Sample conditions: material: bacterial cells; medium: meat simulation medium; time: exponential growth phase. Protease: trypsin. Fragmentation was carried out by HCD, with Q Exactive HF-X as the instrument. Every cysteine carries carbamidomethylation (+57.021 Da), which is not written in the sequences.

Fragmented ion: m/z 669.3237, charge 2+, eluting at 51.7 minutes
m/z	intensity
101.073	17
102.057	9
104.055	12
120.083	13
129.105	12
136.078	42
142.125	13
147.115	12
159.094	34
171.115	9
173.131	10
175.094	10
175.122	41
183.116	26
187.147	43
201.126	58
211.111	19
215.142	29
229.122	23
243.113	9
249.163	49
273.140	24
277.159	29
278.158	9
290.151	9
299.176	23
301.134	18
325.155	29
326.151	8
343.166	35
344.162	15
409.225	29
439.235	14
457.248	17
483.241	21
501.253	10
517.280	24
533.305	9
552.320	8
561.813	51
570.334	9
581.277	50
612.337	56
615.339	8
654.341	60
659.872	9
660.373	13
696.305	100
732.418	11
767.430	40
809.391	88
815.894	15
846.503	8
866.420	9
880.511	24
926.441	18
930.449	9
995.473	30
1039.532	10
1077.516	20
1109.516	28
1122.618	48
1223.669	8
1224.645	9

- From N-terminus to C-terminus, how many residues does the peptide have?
  The peptide has 11 residues.

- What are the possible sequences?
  {"EVNWIDGDFSR": "90%"}

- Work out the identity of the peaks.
  102.057 is a1, 120.083 is Imm-F, 159.094 is Imm-W, 175.122 is y1, 201.126 is a2, 211.111 is b2-H2O, 229.122 is b2, 325.155 is b3-H2O, 343.166 is b3, 409.225 is y3, 581.277 is y5, 696.305 is y6, 809.391 is y7, 995.473 is y8, 1109.516 is y9

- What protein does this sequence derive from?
  LacI family transcriptional regulator (CNY62_02915, A0A1D2LHB6, Brochothrix thermosphacta), residues 201 to 211.

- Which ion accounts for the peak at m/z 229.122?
  m/z: 229.122 | Ion: b2 | Description: the first 2 residues (EV), charge 1+

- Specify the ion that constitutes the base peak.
  The identity of the m/z 696.305 peak is y6: the last 6 residues (DGDFSR), charge 1+.